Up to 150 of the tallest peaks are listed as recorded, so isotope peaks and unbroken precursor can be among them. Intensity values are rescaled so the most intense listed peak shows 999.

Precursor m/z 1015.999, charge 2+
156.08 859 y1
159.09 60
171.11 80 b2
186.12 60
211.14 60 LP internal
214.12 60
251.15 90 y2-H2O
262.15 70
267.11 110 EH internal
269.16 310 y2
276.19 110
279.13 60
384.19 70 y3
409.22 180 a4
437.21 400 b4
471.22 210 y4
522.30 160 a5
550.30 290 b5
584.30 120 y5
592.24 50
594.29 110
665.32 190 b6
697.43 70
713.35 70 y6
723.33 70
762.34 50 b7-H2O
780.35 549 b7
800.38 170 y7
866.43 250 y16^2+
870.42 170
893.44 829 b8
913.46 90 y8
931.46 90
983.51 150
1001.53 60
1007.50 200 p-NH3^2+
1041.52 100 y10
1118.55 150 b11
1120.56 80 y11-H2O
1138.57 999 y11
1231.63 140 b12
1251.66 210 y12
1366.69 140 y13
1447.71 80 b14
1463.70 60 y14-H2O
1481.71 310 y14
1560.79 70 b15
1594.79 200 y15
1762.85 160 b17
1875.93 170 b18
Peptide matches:
  AVEHLDDLPGALSELSDLH (confidence 90%)
Molecular formula: C88H139N23O32
Species: Bos taurus
Neutral mass: 2029.983 Da
Termini: one end was not made by the enzyme
Order not fixed by the main ion series: A1-V2, G10-A11

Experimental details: Sampled organism(s): Mus musculus. The sample was digested using trypsin. Measured on Q Exactive.